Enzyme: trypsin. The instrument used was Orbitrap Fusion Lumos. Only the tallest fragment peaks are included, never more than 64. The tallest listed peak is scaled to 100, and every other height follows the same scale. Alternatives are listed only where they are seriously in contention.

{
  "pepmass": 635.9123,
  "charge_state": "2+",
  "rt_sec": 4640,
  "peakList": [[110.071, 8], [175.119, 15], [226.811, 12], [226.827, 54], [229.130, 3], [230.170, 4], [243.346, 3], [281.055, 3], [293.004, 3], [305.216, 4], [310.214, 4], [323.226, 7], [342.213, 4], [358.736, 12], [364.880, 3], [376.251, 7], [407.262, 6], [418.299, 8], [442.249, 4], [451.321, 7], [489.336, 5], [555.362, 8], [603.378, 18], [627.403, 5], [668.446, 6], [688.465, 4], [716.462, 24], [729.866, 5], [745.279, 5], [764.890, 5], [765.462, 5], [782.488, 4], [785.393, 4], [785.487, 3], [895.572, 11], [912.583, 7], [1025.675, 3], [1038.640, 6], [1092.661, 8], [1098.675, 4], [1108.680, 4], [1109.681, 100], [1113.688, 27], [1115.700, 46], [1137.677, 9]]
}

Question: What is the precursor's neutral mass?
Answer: The m/z less the proton mass (1.00728), all multiplied by 2, is 1269.810 Da.

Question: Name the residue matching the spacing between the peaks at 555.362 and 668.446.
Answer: That is a gap of 113.084, so it matches leucine or isoleucine (L/I) (residue mass 113.084).

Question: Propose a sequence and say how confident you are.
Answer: (+304.21)-ALNLPVLAR
Match probability: 99%

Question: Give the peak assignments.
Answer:
175.119 y1
555.362 y5
668.446 y6
782.488 y7
895.572 y8
376.251 b1
489.336 b2
603.378 b3
716.462 b4
912.583 b6
1025.675 b7
229.130 y2-NH3
342.213 y3-NH3
765.462 y7-NH3
688.465 a4
627.403 prec-NH3²⁺
310.214 internal-LPV
305.216 whole tag

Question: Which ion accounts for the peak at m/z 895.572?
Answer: It is y8 at m/z 895.572: the last 8 residues (LNLPVLAR), charge 1+.